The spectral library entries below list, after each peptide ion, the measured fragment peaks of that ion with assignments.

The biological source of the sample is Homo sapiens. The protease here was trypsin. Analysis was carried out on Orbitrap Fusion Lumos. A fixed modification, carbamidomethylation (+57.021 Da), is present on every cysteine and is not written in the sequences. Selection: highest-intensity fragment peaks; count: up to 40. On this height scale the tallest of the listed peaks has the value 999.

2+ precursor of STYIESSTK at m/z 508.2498
116.07 (296)
129.10 (272) y(1)-H2O
130.09 (72) y(1)-NH3
136.06 (67)
136.08 (852) imm Y
143.08 (360)
147.11 (162) y(1)
161.09 (350) a(2)
171.08 (88) b(2)-H2O
175.12 (102)
189.09 (371) b(2)
223.15 (71)
237.12 (80)
248.16 (92) y(2)
249.16 (383) internal YI-CO
251.15 (112)
277.15 (92) internal YI
310.18 (70)
322.16 (105)
334.14 (235) b(3)-H2O
335.19 (126) y(3)
370.69 (498)
378.72 (76)
387.20 (67)
414.21 (74) y(7)^2
422.22 (295) y(4)
431.24 (92)
451.22 (66)
499.24 (69) parent-H2O^2
533.26 (161) y(5)-H2O
543.28 (67)
551.27 (727) y(5)
643.32 (523)
664.35 (858) y(6)
671.33 (88)
740.37 (286)
741.36 (68)
764.37 (105)
809.39 (73)
827.41 (999) y(7)
Assignment confidence: almost certain